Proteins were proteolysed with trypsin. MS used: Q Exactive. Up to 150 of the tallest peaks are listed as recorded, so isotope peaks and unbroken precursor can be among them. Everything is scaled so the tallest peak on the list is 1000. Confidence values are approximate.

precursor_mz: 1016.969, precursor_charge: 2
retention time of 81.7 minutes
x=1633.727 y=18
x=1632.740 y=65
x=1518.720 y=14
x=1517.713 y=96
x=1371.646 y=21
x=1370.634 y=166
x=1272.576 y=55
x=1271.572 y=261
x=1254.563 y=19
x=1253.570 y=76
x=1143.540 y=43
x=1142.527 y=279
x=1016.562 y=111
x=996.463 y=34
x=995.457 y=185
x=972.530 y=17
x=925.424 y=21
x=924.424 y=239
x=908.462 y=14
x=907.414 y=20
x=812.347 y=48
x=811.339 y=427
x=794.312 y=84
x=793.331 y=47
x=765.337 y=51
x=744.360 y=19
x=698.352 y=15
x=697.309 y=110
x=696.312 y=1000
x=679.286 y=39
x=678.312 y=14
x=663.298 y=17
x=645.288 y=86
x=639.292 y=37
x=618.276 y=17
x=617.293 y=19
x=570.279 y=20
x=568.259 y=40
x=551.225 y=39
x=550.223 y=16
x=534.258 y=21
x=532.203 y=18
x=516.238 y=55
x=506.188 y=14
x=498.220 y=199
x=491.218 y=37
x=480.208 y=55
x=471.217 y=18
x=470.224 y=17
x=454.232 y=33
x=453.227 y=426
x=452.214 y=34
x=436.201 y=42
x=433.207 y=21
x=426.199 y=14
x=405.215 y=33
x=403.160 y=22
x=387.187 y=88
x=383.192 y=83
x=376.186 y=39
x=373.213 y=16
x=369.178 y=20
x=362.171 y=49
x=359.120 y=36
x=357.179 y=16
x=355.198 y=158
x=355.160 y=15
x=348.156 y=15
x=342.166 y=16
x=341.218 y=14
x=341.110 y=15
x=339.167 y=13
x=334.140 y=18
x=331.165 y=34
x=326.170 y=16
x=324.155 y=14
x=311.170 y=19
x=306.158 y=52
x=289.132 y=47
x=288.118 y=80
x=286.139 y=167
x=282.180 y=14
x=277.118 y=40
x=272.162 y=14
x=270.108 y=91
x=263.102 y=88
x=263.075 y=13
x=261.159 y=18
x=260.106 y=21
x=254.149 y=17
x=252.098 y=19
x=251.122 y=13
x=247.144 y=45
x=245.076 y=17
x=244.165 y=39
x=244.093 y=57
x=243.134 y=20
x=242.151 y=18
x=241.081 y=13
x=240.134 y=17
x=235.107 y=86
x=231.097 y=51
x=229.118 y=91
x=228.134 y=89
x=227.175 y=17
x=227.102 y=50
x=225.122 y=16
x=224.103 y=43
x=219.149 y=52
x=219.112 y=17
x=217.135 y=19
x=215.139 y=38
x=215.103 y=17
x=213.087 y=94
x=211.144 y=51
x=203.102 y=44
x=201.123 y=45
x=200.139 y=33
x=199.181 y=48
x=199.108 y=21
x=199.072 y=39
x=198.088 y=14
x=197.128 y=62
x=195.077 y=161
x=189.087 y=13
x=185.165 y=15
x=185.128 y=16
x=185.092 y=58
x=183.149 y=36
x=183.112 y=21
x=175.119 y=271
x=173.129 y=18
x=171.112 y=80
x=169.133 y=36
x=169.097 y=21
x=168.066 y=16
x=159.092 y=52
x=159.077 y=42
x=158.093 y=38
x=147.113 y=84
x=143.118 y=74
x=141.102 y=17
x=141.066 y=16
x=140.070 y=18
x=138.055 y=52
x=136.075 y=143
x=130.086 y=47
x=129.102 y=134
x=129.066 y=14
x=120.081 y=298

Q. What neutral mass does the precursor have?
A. The expression (m/z − 1.00728) × 2 evaluates to 2031.923 Da.

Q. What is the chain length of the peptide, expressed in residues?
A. 18 residues.

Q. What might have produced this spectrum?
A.
1. ETGLDFVEFALN[Deamidated]GADFMR | firm, 99%

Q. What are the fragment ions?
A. {"175.119": "y1+", "306.158": "y2+", "453.227": "y3+", "568.259": "y4+", "639.292": "y5+", "696.312": "y6+", "811.339": "y7+", "924.424": "y8+", "995.457": "y9+", "1142.527": "y10+", "1271.572": "y11+", "1370.634": "y12+", "1517.713": "y13+", "1632.740": "y14+", "231.097": "b2+", "288.118": "b3+", "663.298": "b6+", "158.093": "y1-NH3+", "289.132": "y2-NH3+", "436.201": "y3-NH3+", "551.225": "y4-NH3+", "679.286": "y6-NH3+", "793.331": "y7-H2O+", "794.312": "y7-NH3+", "1253.570": "y11-H2O+", "213.087": "b2-H2O+", "270.108": "b3-H2O+", "383.192": "b4-H2O+", "498.220": "b5-H2O+", "645.288": "b6-H2O+", "744.360": "b7-H2O+", "203.102": "a2+", "129.066": "internal GA", "141.066": "internal TG-H2O", "143.118": "internal GL-CO", "159.077": "internal TG", "171.112": "internal GL", "185.128": "internal AL", "201.123": "internal LD-CO", "219.112": "internal FA", "219.149": "internal FV-CO", "229.118": "internal LD", "235.107": "internal DF-CO", "244.093": "internal N[Deamidated]GA", "247.144": "internal FV", "254.149": "internal TGL-H2O", "263.102": "internal DF", "272.162": "internal TGL", "277.118": "internal EF", "286.139": "internal GLD", "334.140": "internal ADF", "348.156": "internal EFA", "357.179": "internal ALN[Deamidated]G", "359.120": "internal N[Deamidated]GAD", "362.171": "internal DFV", "376.186": "internal LDF", "387.187": "internal TGLD", "433.207": "internal GLDF", "120.081": "immonium F", "454.232": "y3+ isotope", "697.309": "y6+ isotope", "812.347": "y7+ isotope", "925.424": "y8+ isotope", "996.463": "y9+ isotope", "1143.540": "y10+ isotope", "1254.563": "y11-H2O+ isotope", "1272.576": "y11+ isotope", "1371.646": "y12+ isotope", "1518.720": "y13+ isotope"}

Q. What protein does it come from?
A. Conserved domain protein (TDE_1664, Q73M46), residues 59 to 76.

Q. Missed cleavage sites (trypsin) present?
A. Missed sites: 0.

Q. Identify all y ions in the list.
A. y1, y2, y3, y4, y5, y6, y7, y8, y9, y10, y11, y12, y13 and y14.